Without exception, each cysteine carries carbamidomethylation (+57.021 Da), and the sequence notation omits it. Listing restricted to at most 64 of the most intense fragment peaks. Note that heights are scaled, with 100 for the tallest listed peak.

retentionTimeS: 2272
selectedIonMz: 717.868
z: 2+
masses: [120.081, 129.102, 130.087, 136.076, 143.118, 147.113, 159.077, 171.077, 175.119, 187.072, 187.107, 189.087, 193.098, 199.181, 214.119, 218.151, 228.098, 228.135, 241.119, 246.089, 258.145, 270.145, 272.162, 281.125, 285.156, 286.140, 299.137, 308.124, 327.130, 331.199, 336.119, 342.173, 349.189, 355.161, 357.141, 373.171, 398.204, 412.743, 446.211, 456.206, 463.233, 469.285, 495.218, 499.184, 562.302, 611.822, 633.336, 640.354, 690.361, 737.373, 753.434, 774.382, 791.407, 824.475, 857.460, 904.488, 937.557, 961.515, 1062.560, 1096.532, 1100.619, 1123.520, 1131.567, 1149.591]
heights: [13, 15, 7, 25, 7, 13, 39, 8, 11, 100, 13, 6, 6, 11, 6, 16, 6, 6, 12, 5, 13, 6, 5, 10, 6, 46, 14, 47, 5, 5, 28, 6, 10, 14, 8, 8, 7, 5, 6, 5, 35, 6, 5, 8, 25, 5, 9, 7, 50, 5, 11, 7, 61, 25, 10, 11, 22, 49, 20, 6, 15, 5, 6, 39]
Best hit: DAVSTGLTGAVNMAK
Confidence: confident
PTMs: none; Molecular formula: C59H103N17O22S; Monoisotopic mass: 1433.7184 Da; Intensity explained: 64%; Order not shown by the fragments: D1-A2
Annotated peaks: 147.113 [y1]; 218.151 [y2]; 349.189 [y3]; 463.233 [y4]; 562.302 [y5]; 633.336 [y6]; 690.361 [y7]; 791.407 [y8]; 904.488 [y9]; 961.515 [y10]; 1062.560 [y11]; 1149.591 [y12]; 187.072 [b2]; 286.140 [b3]; 373.171 [b4]; 129.102 [y1-H2O]; 130.087 [y1-NH3]; 446.211 [y4-NH3]; 774.382 [y8-NH3]; 355.161 [b4-H2O]; 456.206 [b5-H2O]; 159.077 [a2]; 258.145 [a3]; 171.077 [ST-H2O internal]; 187.107 [VS internal]; 189.087 [ST internal]; 214.119 [VN internal]; 228.135 [GAV internal]; 246.089 [NM internal]; 272.162 [TGL internal]; 285.156 [AVN internal]

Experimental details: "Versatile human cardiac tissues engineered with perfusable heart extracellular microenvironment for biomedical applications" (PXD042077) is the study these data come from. In terms of species, the sample is from Sus scrofa domesticus. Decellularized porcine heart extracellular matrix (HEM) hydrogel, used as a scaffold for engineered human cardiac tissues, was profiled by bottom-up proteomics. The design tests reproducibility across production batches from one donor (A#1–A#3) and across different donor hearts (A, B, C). Experimental condition: material: decellularized heart extracellular matrix hydrogel. Peptides were produced with trypsin as the protease. Acquisition: HCD on Q Exactive HF.